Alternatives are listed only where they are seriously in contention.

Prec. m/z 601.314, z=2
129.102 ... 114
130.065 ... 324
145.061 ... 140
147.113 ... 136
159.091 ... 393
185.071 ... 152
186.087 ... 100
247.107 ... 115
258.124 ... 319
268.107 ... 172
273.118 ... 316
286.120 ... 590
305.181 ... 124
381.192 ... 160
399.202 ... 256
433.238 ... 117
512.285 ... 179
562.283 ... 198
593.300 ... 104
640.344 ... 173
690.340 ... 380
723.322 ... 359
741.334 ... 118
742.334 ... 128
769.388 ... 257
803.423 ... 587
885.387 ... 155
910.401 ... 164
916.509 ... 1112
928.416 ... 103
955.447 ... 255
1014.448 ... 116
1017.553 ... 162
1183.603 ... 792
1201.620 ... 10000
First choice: (+27.99)-WALLQEQGTK
Reliability: strong, 85%
Close rivals: something unlisted (very weak, 15%)
Monoisotopic mass: 1200.6139 Da | Neutral mass: 1200.613 Da | Residues the ladder does not order: W1-A2, G8-T9
Marked peaks:
  1201.620 precursor
  916.509 y_8
  286.120 b_2
  803.423 y_7
  159.091 imm(W)
  690.340 y_6
  258.124 a_2
  769.388 b_6
  399.202 b_3
  562.283 y_5
  512.285 b_4
  640.344 b_5
  268.107 b_2-H2O
  381.192 b_3-H2O
  147.113 y_1
  305.181 y_3
  433.238 y_4
  129.102 y_1-H2O

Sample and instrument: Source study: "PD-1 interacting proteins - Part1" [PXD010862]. The sample material stems from Mus musculus. The sample: material: CD4+ effector T cells; extract: Strep-Tactin affinity purification of PD-1 complexes. Proteolysis: trypsin. Which instrument? Orbitrap Fusion Lumos. Processing: isotope clusters collapsed and converted to charge 1; other peaks left as measured.